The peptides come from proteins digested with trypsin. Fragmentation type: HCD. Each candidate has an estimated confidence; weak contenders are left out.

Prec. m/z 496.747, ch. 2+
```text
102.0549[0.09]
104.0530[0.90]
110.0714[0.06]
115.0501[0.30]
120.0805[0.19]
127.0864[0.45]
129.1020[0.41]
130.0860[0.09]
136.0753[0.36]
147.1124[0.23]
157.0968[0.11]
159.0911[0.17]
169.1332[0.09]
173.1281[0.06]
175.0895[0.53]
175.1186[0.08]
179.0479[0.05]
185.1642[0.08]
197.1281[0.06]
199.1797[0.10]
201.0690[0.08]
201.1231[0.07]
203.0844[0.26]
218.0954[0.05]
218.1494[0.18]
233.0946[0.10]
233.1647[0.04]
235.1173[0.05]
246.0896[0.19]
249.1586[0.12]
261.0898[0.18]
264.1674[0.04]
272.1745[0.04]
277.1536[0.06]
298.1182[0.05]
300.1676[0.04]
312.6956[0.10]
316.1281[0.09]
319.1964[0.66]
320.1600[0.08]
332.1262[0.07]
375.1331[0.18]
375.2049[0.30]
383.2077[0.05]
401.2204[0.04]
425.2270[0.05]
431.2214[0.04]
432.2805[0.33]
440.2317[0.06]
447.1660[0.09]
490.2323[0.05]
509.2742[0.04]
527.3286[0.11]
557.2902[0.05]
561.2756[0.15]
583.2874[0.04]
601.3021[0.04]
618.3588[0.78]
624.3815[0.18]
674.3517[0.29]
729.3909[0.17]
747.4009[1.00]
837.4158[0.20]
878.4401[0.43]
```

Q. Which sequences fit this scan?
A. [+43.0058]-AMEWITAK, very strong

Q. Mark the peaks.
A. 147.1124 (y1), 218.1494 (y2), 319.1964 (y3), 432.2805 (y4), 618.3588 (y5), 747.4009 (y6), 878.4401 (y7), 115.0501 (b1), 246.0896 (b2), 375.1331 (b3), 129.1020 (y1-H2O), 130.0860 (y1-NH3), 201.1231 (y2-NH3), 729.3909 (y6-H2O), 218.0954 (a2), 233.0946 (internal ME-CO), 261.0898 (internal ME), 272.1745 (internal WI-CO), 298.1182 (internal EW-H2O), 300.1676 (internal WI), 316.1281 (internal EW), 383.2077 (internal WIT-H2O), 401.2204 (internal WIT), 447.1660 (internal MEW), 102.0549 (imm E), 104.0530 (imm M), 159.0911 (imm W)

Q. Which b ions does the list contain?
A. b1, b2 and b3.

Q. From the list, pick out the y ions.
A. y1, y2, y3, y4, y5, y6 and y7.